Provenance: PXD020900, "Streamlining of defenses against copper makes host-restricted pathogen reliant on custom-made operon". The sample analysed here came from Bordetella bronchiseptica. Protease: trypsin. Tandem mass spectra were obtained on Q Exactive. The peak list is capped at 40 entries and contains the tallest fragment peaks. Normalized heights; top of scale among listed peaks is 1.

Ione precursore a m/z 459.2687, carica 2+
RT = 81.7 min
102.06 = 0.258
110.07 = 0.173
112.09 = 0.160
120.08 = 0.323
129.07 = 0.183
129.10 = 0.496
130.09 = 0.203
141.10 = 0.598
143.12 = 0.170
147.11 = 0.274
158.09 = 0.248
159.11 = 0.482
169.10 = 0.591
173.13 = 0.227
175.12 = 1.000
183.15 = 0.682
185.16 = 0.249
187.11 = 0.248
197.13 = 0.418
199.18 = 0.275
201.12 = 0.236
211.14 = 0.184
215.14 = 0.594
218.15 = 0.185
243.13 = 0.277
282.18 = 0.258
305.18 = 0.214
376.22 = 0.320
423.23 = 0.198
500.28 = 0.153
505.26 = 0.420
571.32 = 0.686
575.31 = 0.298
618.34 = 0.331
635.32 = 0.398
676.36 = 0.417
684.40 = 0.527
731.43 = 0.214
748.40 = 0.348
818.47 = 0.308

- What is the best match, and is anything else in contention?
  VSLIEASAK 0.99

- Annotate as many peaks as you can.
  102.06 -> Imm-E | 129.10 -> y1-H2O | 130.09 -> y1-NH3 | 147.11 -> y1 | 159.11 -> a2 | 169.10 -> b2-H2O | 187.11 -> b2 | 201.12 -> y2-NH3 | 218.15 -> y2 | 282.18 -> b3-H2O | 305.18 -> y3 | 376.22 -> y4 | 505.26 -> y5 | 618.34 -> y6 | 731.43 -> y7 | 818.47 -> y8

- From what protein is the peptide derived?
  ATP synthase subunit b (atpF, Q7WEM5), residues 61 to 69.